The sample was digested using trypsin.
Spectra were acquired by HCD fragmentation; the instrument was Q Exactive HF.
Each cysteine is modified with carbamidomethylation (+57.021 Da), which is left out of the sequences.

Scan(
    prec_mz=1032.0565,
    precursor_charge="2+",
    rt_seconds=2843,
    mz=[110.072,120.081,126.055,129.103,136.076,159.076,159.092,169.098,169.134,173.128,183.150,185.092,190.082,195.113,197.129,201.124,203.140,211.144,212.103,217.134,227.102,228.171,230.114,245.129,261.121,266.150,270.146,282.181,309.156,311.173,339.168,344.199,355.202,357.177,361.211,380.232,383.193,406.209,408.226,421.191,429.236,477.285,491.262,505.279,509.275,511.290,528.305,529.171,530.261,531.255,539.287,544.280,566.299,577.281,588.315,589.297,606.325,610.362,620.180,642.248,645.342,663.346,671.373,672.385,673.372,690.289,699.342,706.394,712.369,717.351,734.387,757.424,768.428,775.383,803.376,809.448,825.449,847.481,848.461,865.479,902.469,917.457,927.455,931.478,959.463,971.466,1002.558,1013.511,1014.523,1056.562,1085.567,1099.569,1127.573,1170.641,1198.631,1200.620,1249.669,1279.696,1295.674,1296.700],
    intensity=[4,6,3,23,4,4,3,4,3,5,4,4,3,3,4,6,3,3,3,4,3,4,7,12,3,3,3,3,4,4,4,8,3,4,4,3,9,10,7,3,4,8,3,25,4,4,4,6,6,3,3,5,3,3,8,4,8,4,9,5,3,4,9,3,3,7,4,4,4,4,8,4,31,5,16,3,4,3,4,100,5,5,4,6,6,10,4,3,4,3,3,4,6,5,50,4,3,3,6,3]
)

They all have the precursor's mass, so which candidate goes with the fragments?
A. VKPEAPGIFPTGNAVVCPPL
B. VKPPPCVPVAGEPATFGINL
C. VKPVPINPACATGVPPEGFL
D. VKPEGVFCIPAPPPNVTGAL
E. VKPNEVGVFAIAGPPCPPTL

Which one? D, VKPEGVFCIPAPPPNVTGAL.

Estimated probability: 99%
Fragment matches:
* 865.479 = y9
* 1198.631 = b11
* 768.428 = y8
* 505.279 = internal-PPPNV
* 406.209 = internal-PPPN
* 671.373 = y7
* 383.193 = internal-PEGV
* 606.325 = internal-PPPNVT
* 690.289 = internal-PEGVFC
* 230.114 = internal-TGA
* 408.226 = internal-PPNV
* 530.261 = internal-PEGVF
* 120.081 = imm F
* 1295.674 = b12
* 1127.573 = b10
* 917.457 = b8
* 1170.641 = a11
* 902.469 = b17 2+
* 757.424 = b7
* 309.156 = internal-PPN
* 311.173 = internal-PNV
* 511.290 = b5
* 509.275 = internal-PPNVT
* 228.171 = b2
* 1014.523 = b9-NH3 M+1
* 848.461 = y9-NH3
* 610.362 = b6
* 361.211 = y4
* 211.144 = b2-NH3
* 282.181 = internal-IPA
* 203.140 = y2
* 212.103 = internal-TGA-H2O
* 1013.511 = b9-NH3
* 266.150 = internal-PAP
* 847.481 = y9-H2O
* 421.191 = internal-FCI